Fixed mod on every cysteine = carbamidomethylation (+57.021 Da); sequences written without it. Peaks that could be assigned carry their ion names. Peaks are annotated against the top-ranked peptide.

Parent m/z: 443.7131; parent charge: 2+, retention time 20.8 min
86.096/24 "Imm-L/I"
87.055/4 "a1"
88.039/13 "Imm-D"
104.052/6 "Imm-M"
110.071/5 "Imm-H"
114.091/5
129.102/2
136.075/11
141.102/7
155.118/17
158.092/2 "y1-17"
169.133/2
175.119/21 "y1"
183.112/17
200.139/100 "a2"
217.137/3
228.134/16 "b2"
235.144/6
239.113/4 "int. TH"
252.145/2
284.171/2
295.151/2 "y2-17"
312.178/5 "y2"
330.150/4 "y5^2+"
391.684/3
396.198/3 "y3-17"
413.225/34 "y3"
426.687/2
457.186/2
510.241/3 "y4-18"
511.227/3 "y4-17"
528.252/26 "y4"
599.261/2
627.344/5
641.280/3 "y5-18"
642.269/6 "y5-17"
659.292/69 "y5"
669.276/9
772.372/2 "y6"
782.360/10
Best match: NIMDTHR
Confidence: 99%
Next best: none found
Theoretical neutral mass: 885.4127 Da; Intensity explained: 77%; Cleavages seen: 6 of 6; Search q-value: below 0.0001; Observed mass: 885.412 Da; Residues whose order the peaks leave open: none

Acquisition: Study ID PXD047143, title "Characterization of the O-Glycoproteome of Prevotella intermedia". Organism of origin: Prevotella intermedia ATCC 25611 = DSM 20706. Experimental condition: strain: ATCC 25611. Proteolysis: trypsin. For these measurements the instrument was Orbitrap Fusion Lumos.